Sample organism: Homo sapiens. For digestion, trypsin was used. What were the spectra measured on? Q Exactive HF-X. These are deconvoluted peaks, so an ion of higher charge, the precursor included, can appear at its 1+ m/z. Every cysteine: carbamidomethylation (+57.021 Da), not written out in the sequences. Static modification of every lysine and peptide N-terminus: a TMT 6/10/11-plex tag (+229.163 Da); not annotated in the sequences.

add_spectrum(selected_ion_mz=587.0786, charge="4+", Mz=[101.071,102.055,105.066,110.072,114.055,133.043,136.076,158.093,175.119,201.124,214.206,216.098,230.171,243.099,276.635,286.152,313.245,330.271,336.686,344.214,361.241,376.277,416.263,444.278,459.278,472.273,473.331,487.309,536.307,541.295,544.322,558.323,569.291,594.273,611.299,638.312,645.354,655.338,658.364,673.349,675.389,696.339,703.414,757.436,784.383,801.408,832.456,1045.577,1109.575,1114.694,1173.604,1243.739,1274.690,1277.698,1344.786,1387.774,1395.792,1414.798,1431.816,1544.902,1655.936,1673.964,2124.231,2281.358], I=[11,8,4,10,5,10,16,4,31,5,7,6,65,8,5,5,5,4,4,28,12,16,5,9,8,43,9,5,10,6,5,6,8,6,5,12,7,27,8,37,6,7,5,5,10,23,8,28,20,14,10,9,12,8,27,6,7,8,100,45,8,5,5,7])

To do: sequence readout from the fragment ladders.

From precursor m/z 587.0786 and charge 4+, the neutral mass comes to 2344.285 Da.

y ladder, read from the C-terminal end, beginning with water plus a proton (19.018):
y1 175.119: +156.101 = R
y3 416.263: +241.144 = a gap consistent with L/I + Q
y4 544.322: +128.059 = Q
y5 658.364: +114.042 = N
y6 757.436: +99.072 = V
y7 1114.694: +357.258 = K(+229.16)
y8 1243.739: +129.045 = E
y9 1344.786: +101.047 = T
y10 1431.816: +87.030 = S
y11 1544.902: +113.086 = L/I
Last y ion to MH+: 800.39 = an open gap

b series, reading in from the N-terminus, initial value a proton (1.007):
b1 344.214: +343.207 = N with the terminal +229.16
b2 472.273: +128.059 = Q
b4 673.349: +201.076 = a gap consistent with N + S
b5 801.408: +128.059 = Q

Reading, N- to C-terminus: NQ[201.076]QLSTEKVNQ[241.144]R (unresolved stretches are given as masses). Read L as L or I.

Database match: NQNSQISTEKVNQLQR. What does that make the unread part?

NS accounts for the 201.076 gap (calc. 201.075).
LQ accounts for the 241.144 gap (calc. 241.143).
The peptide's calculated mass is 2344.286 Da.

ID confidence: 99%
Annotated peaks:
101.071 immonium Q
102.055 immonium E
158.093 y1-NH3
175.119 y1
201.124 IS internal
216.098 SQ internal
230.171 cleaved tag
286.152 y2-NH3
344.214 b1
416.263 y3
444.278 a2
472.273 b2
487.309 EK internal
544.322 y4
558.323 y12 3+
569.291 b3-NH3
645.354 a4
655.338 b4-H2O
658.364 y5
673.349 b4
675.389 STEK internal
757.436 y6
784.383 b5-NH3
801.408 b5
1114.694 y7
1243.739 y8
1344.786 y9
1414.798 y10-NH3
1431.816 y10
1544.902 y11
1655.936 y12-NH3